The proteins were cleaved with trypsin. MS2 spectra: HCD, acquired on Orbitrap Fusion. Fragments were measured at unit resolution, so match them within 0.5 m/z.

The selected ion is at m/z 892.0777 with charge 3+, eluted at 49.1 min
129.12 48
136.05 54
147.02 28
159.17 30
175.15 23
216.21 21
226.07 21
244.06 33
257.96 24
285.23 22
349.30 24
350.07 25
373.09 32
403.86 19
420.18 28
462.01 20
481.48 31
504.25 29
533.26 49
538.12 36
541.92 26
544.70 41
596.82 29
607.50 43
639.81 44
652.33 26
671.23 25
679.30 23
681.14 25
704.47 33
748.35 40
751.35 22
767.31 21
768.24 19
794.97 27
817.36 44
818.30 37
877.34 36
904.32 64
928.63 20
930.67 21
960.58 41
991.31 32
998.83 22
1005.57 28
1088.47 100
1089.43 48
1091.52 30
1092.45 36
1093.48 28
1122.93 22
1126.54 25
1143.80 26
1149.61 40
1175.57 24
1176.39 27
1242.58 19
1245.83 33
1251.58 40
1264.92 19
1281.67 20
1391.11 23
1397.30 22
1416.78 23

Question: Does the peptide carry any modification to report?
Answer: No, none.

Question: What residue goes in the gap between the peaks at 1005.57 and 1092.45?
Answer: Subtraction gives 86.88, which matches the residue mass of serine (S) (87.03).

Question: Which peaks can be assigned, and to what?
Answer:
y1 or y3^2+: 175.15
y2-H2O: 244.06
y4: 420.18
y5: 533.26
y13^2+: 639.81
b6: 679.30
a7: 748.35
y8: 817.36
y9: 904.32
y19^2+: 998.83
y10: 1005.57
y11: 1092.45
y11 isotope: 1093.48
y12: 1149.61

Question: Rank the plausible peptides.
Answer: SVNQLHPMENMDEGSTSGNLLASSR (confidence 99%)

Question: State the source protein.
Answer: DNA helicase (LOC733229, Q52KD5), residues 49 to 73.

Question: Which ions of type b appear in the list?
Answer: b6.